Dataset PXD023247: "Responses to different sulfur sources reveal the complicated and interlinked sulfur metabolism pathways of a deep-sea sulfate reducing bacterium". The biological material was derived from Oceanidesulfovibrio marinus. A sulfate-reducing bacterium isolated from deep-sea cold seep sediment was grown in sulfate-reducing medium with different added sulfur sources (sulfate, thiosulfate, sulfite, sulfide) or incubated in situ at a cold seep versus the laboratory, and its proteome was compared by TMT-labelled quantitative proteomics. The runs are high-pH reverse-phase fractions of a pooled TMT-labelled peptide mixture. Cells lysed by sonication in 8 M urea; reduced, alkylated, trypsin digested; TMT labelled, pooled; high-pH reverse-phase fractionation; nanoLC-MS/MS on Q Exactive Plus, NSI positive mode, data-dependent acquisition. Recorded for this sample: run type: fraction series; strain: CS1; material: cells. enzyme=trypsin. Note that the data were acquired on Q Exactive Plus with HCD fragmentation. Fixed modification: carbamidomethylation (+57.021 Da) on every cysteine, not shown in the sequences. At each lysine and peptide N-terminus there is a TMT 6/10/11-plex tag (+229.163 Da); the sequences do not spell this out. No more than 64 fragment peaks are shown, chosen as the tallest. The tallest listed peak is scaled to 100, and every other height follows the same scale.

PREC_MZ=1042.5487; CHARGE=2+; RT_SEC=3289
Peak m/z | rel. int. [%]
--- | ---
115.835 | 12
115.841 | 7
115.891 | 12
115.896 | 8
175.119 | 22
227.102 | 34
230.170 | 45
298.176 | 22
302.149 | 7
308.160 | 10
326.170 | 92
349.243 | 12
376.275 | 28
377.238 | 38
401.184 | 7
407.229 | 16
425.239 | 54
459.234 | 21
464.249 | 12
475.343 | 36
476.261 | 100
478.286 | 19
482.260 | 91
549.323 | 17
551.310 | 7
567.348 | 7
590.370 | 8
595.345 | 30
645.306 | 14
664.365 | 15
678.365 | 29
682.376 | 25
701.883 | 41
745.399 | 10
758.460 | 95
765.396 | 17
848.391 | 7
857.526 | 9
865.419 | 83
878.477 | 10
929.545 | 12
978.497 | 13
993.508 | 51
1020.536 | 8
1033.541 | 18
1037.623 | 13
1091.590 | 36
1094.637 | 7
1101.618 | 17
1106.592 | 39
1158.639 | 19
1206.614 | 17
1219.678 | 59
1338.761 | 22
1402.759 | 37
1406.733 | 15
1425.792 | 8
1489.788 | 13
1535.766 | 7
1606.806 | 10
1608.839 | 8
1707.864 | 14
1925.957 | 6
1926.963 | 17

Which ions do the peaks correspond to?
175.119 = y1; 476.261 = y4; 865.419 = y7; 978.497 = y8; 1091.590 = y9; 1206.614 = y10; 1406.733 = y12; 1535.766 = y13; 1606.806 = y14; 1707.864 = y15; 377.238 = b1; 478.286 = b2; 549.323 = b3; 678.365 = b4; 765.396 = b5; 878.477 = b6; 993.508 = b7; 1106.592 = b8; 1219.678 = b9; 1608.839 = b12; 459.234 = y4-17; 848.391 = y7-17; 349.243 = a1; 1033.541 = precursor-18^2+; 227.102 = int. EP; 302.149 = int. PGF; 230.170 = tag ion

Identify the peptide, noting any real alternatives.
1. FTAESIDLIPYEPGFR, 0.99

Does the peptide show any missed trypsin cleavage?
No.